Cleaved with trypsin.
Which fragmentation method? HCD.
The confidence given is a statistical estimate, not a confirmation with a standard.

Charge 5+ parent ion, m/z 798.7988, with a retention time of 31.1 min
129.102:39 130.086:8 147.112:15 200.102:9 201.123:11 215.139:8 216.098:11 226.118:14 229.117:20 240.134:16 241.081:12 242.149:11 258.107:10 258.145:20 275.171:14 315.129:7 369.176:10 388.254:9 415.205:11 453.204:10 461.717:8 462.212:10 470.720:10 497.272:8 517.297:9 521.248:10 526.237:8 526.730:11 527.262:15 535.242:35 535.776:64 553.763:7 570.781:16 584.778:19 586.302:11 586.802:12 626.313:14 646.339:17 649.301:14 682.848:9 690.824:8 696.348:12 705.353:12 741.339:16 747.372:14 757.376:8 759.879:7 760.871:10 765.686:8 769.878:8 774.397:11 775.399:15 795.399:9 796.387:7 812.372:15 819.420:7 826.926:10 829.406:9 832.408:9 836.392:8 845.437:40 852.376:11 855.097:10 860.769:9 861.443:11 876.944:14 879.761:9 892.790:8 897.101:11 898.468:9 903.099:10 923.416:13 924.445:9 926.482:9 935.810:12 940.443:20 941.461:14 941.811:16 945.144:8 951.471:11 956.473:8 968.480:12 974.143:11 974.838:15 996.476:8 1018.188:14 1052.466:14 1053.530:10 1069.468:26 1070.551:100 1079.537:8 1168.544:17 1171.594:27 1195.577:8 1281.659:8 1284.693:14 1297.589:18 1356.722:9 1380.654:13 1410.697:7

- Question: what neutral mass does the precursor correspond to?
  3988.958 Da, where the mass equals 5 times (m/z − 1.00728).

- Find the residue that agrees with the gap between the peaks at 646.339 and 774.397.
  Delta = 128.058; match: glutamine (Q) (residue mass 128.059).

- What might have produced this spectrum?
  (pyro)-QKEKEDAQEVELQEGKVHSESDKAITPQAQEELQK
Chance of being right: 0.99

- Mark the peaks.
  147.112 y1+ +K, 275.171 y2+ +Q, 388.254 y3+ +L, 517.297 y4+ +E, 646.339 y5+ +E, 774.397 y6+ +Q, 845.437 y7+ +A, 1070.551 y9+ +PQ, 535.776 y9++, 1171.594 y10+ +T, 586.302 y10++, 1284.693 y11+ +I, 951.471 y17++, 860.769 y23+++, 898.468 y24+++ +L, 240.134 b2+ +(pyro)-QK, 369.176 b3+ +E, 497.272 b4+ +K, 626.313 b5+ +E, 741.339 b6+ +D, 812.372 b7+ +A, 940.443 b8+ +Q, 470.720 b8++, 1069.468 b9+ +E, 535.242 b9++, 1168.544 b10+ +V, 584.778 b10++, 1297.589 b11+ +E, 649.301 b11++, 769.878 b13++ +LQ, 836.392 b22+++, 974.143 b26+++, 129.102 y1-H2O+, 130.086 y1-NH3+, 258.145 y2-NH3+, 757.376 y6-NH3+, 956.473 y8-NH3+, 1053.530 y9-NH3+, 527.262 y9-NH3++, 923.416 b8-NH3+, 461.717 b8-H2O++, 462.212 b8-NH3++, 526.237 b9-H2O++, 526.730 b9-NH3++, 760.871 b13-H2O++, 1079.537 b19-H2O++, 795.399 parent-NH3^5, 200.102 int(AQ), 201.123 int(EV-CO), 215.139 int(IT), 226.118 int(PQ), 229.117 int(EV), 242.149 int(LQ), 258.107 int(QE), 315.129 int(DAQ), 586.802 y10++ iso1

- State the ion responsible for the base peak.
  You are looking at y9+ at m/z 1070.551, which corresponds to the last 9 residues (PQAQEELQK), charge 1+.